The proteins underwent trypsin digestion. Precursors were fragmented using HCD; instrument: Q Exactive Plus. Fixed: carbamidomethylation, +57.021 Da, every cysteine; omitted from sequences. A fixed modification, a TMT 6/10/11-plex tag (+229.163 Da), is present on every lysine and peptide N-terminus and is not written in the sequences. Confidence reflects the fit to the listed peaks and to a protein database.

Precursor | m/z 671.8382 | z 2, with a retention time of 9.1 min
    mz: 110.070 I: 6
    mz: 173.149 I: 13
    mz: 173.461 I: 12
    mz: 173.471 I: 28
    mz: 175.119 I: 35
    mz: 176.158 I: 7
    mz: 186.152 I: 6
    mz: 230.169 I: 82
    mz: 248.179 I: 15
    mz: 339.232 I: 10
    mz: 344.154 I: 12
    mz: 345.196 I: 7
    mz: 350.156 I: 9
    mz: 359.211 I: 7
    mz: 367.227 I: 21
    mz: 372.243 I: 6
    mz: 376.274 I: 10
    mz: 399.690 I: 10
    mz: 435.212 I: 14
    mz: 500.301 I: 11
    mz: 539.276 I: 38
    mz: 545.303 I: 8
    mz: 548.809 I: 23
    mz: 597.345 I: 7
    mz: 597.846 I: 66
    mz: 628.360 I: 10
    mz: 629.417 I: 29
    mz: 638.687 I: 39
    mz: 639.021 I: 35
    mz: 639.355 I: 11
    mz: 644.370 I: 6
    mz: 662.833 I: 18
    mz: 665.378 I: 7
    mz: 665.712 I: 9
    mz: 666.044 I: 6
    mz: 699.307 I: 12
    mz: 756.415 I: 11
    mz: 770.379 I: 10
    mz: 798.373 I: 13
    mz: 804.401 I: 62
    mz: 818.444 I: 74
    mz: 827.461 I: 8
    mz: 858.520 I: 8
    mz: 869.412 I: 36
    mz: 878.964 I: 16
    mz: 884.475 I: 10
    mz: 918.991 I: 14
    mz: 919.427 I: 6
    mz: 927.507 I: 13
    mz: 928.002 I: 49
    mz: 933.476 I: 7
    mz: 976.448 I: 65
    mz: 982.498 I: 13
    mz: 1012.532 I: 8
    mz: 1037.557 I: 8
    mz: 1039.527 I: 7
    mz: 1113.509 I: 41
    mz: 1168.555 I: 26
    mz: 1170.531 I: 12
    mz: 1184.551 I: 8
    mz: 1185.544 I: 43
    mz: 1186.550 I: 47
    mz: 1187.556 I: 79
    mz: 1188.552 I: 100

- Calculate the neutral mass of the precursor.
  From (m/z − 1.00728) × 2 we get 1341.662 Da.

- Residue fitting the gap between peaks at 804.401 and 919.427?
  The match is asparagine (N) with deamidation: gap 115.026, residue mass 115.027.

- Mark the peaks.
  y1 175.119 | y5 545.303 | y6 644.370 | y7 804.401 | y8 919.427 | y9 976.448 | b1 367.227 | b3 539.276 | b4 699.307 | b5 798.373 | b5^2 399.690 | b6 869.412 | b6^2 435.212 | b7 982.498 | b9 1168.555 | y3-NH3 344.154 | a1 339.232 | a5 770.379 | p-H2O^2 662.833 | immonium H 110.070 | tag ion 230.169

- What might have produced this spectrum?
  HGN(deam)CVALGER 0.99

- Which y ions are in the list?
  y1, y5, y6, y7, y8 and y9.

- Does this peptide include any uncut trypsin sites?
  Count: 0.